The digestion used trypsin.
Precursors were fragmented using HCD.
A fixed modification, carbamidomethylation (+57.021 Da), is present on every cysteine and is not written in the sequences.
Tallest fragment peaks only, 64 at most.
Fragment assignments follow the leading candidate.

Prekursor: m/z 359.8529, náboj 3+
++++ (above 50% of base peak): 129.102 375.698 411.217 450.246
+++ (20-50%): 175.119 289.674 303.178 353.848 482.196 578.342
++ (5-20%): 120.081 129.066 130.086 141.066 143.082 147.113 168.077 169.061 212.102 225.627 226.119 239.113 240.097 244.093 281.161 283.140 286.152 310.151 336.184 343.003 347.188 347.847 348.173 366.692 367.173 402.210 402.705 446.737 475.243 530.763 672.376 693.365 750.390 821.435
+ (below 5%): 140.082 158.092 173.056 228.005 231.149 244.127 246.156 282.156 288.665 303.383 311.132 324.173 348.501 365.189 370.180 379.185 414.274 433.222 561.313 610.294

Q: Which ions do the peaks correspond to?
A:
y1-H2O 129.102
y1-NH3 130.086
y1 147.113
b2-H2O 239.113
b2-NH3 240.097
y4-NH3(2+) 281.161
y4(2+) 289.674
y5(2+) 347.188
precursor-H2O(3+) 353.848
b3-H2O 367.173
y6-H2O(2+) 402.210
y6-NH3(2+) 402.705
y6(2+) 411.217
y3-NH3 414.274
y7(2+) 475.243
b4-H2O 482.196
y4-NH3 561.313
y4 578.342
y5 693.365
y6 821.435

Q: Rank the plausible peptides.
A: QQQDM[Oxidation]RKK
Probability correct: 99%

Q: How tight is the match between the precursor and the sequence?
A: By calculation the m/z is 359.8538, which means an error of -2.6 ppm.

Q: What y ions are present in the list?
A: y1, y4, y5, y6 and y7.

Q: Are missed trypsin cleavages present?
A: Missed sites: 2, after R6 and K7.